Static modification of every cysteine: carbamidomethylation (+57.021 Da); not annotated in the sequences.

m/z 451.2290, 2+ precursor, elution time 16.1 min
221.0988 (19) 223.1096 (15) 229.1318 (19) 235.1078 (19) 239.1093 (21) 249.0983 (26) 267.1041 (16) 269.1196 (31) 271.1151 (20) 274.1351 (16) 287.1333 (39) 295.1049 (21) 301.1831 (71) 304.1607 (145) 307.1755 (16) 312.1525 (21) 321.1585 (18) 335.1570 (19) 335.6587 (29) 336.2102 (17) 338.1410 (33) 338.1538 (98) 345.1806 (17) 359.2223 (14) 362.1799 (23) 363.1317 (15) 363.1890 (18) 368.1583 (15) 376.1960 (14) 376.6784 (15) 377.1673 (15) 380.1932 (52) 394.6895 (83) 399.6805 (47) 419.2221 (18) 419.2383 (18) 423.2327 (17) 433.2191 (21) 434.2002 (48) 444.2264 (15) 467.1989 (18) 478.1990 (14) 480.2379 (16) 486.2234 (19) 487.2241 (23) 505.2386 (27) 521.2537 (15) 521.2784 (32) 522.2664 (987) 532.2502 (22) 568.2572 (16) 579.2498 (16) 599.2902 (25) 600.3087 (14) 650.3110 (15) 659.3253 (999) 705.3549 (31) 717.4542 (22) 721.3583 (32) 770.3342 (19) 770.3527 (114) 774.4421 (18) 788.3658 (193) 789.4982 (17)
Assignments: {"y2 +ER": 304.1607, "y4 +AF": 522.2664, "y5 +H": 659.3253, "y6 +E": 788.3658, "y6²⁺": 394.6895, "b3 +LEH": 380.1932, "y2-NH3": 287.1333, "y3-NH3": 434.2002, "y4-NH3": 505.2386, "y5-H2O²⁺": 321.1585, "y6-H2O": 770.3527, "b3-H2O": 362.1799, "b4-H2O": 433.2191}
Proposed sequence: LEHAFER
Estimated confidence: high
Modified residues: none
Theoretical neutral mass: 900.4454 Da
Share of listed intensity explained: 71%
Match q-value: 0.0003
Protein match: Probable peptidoglycan D,D-transpeptidase FtsI (ftsI, B8H0A0)
Protein positions: 26-32
Residues the ladder does not order: A4-F5, E6-R7

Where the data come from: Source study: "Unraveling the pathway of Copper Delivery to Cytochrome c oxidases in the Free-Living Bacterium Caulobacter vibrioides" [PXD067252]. Biological source: Caulobacter vibrioides NA1000. Recorded for this sample: strain: NA1000; material: whole cells. Proteins were proteolysed with trypsin. The instrument was timsTOF Pro.